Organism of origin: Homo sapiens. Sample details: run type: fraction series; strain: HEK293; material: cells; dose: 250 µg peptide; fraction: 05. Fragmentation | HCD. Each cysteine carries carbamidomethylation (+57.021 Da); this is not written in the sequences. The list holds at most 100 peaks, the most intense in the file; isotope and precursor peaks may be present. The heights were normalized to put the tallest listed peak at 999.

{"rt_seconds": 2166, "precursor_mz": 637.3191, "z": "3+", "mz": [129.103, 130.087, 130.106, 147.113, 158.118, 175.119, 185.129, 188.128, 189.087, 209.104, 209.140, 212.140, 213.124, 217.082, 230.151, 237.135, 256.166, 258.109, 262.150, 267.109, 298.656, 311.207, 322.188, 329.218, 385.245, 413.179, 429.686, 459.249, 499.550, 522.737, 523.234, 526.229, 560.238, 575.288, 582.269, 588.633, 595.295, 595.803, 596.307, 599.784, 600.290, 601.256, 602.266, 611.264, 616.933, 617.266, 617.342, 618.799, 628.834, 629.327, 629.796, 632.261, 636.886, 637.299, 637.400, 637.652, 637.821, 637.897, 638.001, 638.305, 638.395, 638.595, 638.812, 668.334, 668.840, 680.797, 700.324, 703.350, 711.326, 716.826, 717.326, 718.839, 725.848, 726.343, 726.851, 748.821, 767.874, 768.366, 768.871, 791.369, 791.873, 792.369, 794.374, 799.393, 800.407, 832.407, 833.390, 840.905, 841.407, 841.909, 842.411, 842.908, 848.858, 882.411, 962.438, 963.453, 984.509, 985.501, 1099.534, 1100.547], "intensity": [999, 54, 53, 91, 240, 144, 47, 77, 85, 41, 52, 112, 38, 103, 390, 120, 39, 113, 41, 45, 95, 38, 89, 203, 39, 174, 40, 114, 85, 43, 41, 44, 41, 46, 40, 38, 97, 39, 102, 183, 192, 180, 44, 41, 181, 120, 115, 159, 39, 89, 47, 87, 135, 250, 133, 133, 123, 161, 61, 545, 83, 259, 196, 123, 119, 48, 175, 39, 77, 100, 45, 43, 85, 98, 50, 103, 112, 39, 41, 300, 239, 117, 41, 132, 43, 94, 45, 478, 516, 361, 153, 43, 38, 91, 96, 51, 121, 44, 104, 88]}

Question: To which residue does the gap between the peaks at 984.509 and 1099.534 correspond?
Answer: The gap amounts to 115.025; the matching residue is aspartate (D) at residue mass 115.027.

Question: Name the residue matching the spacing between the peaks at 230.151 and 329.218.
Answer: A difference of 99.067 is observed; it matches valine (V), residue mass 99.068.

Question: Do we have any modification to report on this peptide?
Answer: Nope.

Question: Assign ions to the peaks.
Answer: y3 +HEQ at 413.179 | y5 +ST at 601.256 | y6 +V at 700.324 | y7 +V at 799.393 | y9 +GK at 984.509 | y10 +D at 1099.534 | y11^2 +H at 618.799 | y12^2 +V at 668.334 | y13^2 +D at 725.848 | y14^2 +M at 791.369 | y15^2 +V at 840.905 | b2 +TK at 230.151 | b3 +V at 329.218 | b5 +MD at 575.288 | y2-H2O at 258.109 | b2-H2O at 212.140 | b2-NH3 at 213.124 | b3-H2O at 311.207 | y12^2 isotope at 668.840 | y14^2 isotope at 791.873 | y14^2 2nd isotope at 792.369 | y15^2 isotope at 841.407 | y15^2 2nd isotope at 841.909 | y15^2 3rd isotope at 842.411 | y10 isotope at 1100.547

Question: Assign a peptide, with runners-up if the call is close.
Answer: TKVMDVHDGKVVSTHEQ
Conf.: almost certain, 99%

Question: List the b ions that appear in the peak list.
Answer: b2, b3 and b5.

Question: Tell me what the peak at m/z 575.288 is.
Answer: m/z: 575.288 | Ion: b5 | Description: the first 5 residues (TKVMD), charge 1+

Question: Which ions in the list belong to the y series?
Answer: y3, y5, y6, y7, y9, y10, y11, y12, y13, y14 and y15.